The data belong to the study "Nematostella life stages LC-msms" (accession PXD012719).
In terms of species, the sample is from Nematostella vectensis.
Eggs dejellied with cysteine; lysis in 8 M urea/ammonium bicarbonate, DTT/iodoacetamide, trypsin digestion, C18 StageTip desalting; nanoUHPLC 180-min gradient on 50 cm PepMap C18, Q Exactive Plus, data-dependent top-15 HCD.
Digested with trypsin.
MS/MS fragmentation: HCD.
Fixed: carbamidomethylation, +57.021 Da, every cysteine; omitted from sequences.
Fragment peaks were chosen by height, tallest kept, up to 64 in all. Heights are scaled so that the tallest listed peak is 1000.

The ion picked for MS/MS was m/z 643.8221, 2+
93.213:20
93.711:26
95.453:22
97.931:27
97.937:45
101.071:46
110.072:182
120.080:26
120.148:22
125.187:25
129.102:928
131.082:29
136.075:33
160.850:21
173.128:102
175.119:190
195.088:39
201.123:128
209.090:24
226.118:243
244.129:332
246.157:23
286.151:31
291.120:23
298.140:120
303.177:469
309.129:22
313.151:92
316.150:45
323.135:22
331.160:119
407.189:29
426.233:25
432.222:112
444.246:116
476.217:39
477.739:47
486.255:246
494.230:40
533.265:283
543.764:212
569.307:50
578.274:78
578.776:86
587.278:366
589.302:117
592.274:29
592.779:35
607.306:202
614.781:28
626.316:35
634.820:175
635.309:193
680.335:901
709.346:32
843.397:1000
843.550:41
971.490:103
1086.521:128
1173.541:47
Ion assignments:
m/z 101.071: immonium Q
m/z 120.080: immonium F
m/z 136.075: immonium Y
m/z 173.128: a2+
m/z 175.119: y1+
m/z 201.123: b2+
m/z 244.129: internal DK
m/z 286.151: y2-NH3+
m/z 298.140: b3-H2O+
m/z 303.177: y2+
m/z 313.151: internal SDK-H2O
m/z 316.150: b3+
m/z 331.160: internal SDK
m/z 407.189: internal DKY
m/z 426.233: b4-H2O+
m/z 432.222: y3+
m/z 444.246: b4+
m/z 477.739: y7-NH3++
m/z 486.255: y7++
m/z 533.265: y4+
m/z 543.764: y8++
m/z 578.274: y9-H2O++
m/z 578.776: y9-NH3++
m/z 587.278: y9++
m/z 589.302: b5-H2O+
m/z 607.306: b5+
m/z 634.820: parent-H2O++
m/z 635.309: parent-NH3++
m/z 680.335: y5+
m/z 843.397: y6+
m/z 971.490: y7+
m/z 1086.521: y8+
m/z 1173.541: y9+
Best candidate: LSDKYFTEQR (prob. 99%)
Mods: none; Monoisotopic mass: 1285.6303 Da; Error: -0.5 ppm; Bonds covered: 9 of 9; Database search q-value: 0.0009; Source protein: Angiotensin-converting enzyme (NEMVEDRAFT_v1g240958, A7RVF2); Species: Nematostella vectensis